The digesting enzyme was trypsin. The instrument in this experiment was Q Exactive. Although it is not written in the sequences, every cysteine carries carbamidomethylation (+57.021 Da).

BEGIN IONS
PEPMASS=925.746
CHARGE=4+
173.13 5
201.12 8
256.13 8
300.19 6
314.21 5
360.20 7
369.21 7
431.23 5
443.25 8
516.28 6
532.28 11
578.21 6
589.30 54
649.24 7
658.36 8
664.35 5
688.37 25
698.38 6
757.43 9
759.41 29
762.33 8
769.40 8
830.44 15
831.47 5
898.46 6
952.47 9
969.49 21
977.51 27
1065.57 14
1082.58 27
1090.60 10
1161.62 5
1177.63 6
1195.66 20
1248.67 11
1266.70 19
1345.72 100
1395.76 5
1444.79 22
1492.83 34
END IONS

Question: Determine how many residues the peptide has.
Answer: It contains 37 residues.

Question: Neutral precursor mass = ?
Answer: First m/z − 1.00728, then × 4: 3698.955 Da.

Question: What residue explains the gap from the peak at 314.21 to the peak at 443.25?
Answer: Subtraction gives 129.04, which matches the residue mass of glutamate (E) (129.04).

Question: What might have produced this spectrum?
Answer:
* SLLELGGNNAIIAFEDADLSLVVPSALFAAVGTAGQR (0.99)

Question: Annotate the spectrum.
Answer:
- a2, 173.13
- b2, 201.12
- int(PSA), 256.13
- int(SLV), 300.19
- b3, 314.21
- y3, 360.20
- int(PSAL), 369.21
- y4, 431.23
- b4, 443.25
- int(PSALF), 516.28
- y5, 532.28
- y6, 589.30
- y7, 688.37
- y8, 759.41
- y9, 830.44
- b9, 898.46
- b10-NH3, 952.47
- b10, 969.49
- y10, 977.51
- b11, 1082.58
- y11, 1090.60
- b12, 1195.66
- y13, 1248.67
- b13, 1266.70
- y14, 1345.72
- b14-H2O, 1395.76
- y15, 1444.79

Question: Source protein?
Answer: Alpha-aminoadipic semialdehyde dehydrogenase (ALDH7A1, P49419), residues 293 to 329.

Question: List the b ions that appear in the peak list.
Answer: b2, b3, b4, b9, b10, b11, b12 and b13.

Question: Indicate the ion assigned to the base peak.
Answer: For m/z 1345.72, the assignment is y14: the last 14 residues (PSALFAAVGTAGQR), charge 1+.

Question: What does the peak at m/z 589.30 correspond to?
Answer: Identity of m/z 589.30: y6 - the last 6 residues (GTAGQR), charge 1+.